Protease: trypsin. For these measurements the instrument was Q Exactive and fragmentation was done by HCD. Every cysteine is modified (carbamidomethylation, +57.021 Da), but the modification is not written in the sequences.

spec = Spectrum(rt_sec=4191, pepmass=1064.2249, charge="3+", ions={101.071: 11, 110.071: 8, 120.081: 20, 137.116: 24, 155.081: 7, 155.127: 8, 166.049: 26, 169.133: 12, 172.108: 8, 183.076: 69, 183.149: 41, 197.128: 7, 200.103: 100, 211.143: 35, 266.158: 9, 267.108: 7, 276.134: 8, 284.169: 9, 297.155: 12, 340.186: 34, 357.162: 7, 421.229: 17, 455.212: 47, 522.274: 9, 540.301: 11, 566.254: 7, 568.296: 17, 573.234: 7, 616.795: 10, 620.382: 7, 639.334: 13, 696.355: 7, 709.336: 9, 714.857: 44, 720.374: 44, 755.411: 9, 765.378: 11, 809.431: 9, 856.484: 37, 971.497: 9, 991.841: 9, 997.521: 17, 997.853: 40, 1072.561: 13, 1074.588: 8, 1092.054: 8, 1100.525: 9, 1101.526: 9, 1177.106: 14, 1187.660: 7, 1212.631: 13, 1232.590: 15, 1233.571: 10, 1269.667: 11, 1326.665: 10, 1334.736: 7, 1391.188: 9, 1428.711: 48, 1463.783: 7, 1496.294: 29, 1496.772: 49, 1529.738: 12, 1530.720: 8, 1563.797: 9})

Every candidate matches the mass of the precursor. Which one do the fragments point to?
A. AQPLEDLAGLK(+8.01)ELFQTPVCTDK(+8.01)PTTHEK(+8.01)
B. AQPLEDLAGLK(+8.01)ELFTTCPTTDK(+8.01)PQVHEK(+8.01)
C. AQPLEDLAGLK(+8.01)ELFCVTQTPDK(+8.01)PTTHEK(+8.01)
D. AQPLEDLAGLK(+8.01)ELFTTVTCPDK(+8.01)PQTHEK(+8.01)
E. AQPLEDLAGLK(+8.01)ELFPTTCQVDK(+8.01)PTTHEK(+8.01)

A, that is, AQPLEDLAGLK(+8.01)ELFQTPVCTDK(+8.01)PTTHEK(+8.01).

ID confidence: 0.99
Peak labels:
155.127: y1
284.169: y2
421.229: y3
522.274: y4
720.374: y6
856.484: y7
971.497: y8
1072.561: y9
1232.590: y10
616.795: y10^2
1428.711: y12
714.857: y12^2
1529.738: y13
765.378: y13^2
1092.054: y18^2
1177.106: y20^2
1212.631: y21^2
1326.665: y23^2
1391.188: y24^2
1496.294: y26^2
997.853: y26^3
200.103: b2
297.155: b3
137.116: y1-H2O
266.158: y2-H2O
183.076: b2-NH3
172.108: a2
169.133: internal PV-CO
183.149: internal PL-CO
197.128: internal PV
211.143: internal PL
267.108: internal HE
276.134: internal FQ
340.186: internal PLE
455.212: internal PLED
566.254: internal PTTHE
568.296: internal PLEDL
573.234: internal PVCTD
639.334: internal PLEDLA
709.336: internal PVCTDK(+8.01)
101.071: immonium Q
110.071: immonium H
120.081: immonium F